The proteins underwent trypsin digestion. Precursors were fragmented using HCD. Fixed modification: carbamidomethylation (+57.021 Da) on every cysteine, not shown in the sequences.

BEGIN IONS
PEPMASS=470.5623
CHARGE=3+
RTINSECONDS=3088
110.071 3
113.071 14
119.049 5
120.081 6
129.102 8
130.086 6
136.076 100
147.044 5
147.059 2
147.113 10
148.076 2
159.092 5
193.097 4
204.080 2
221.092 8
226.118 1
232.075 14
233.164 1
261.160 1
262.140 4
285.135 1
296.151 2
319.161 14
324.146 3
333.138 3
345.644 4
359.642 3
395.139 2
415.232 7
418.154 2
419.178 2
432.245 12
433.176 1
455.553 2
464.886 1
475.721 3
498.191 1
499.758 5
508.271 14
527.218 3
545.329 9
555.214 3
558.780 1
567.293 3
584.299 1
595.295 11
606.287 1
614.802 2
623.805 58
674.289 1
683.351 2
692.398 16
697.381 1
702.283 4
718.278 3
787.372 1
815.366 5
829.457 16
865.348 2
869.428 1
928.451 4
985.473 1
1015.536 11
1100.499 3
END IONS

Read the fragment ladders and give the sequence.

The precursor appears at m/z 470.5623 with charge 3+; its neutral mass is 1408.665 Da.

The y ladder begins at 19.018 (water plus a proton) and is read from the C-terminus:
y1 147.113: +128.095 = K
y2 262.140: +115.027 = D
y3 319.161: +57.021 = G
y4 432.245: +113.084 = L/I
y5 545.329: +113.084 = L/I
y6 692.398: +147.069 = F
y7 829.457: +137.059 = H
y8 1015.536: +186.079 = W
Between the last y ion and the whole peptide (MH+): 394.14 = an unassigned stretch

b series | from N-terminus | start H+ (1.007):
b? 395.139: +394.132 = an unassigned stretch
b? 718.278: +323.139 = a gap that could be H + W
b? 865.348: +147.070 = F

Partial sequence: <394.132>WHFLLGDK. Read L as L or I.

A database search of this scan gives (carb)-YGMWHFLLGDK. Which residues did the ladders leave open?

The gap of 394.132 is (carb)-YGM, calculated 394.131.
Calculated mass 1408.660 Da; observed 1408.665 Da.

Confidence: 99%
Fragment annotation:
imm H	110.07
imm F	120.08
y1-18	129.10
y1-17	130.09
imm Y	136.08
y1	147.11
imm W	159.09
internal-FL-28	233.16
internal-FL	261.16
y2	262.14
internal-HF	285.14
internal-WH-28	296.15
y3	319.16
internal-WH	324.15
b5^2+	359.64
b3	395.14
y7^2+	415.23
y4	432.25
b6^2+	433.18
p-17^3+	464.89
y8-17^2+	499.76
y8^2+	508.27
y5	545.33
internal-WHFL	584.30
y6	692.40
b5	718.28
y7	829.46
b6	865.35
y8	1015.54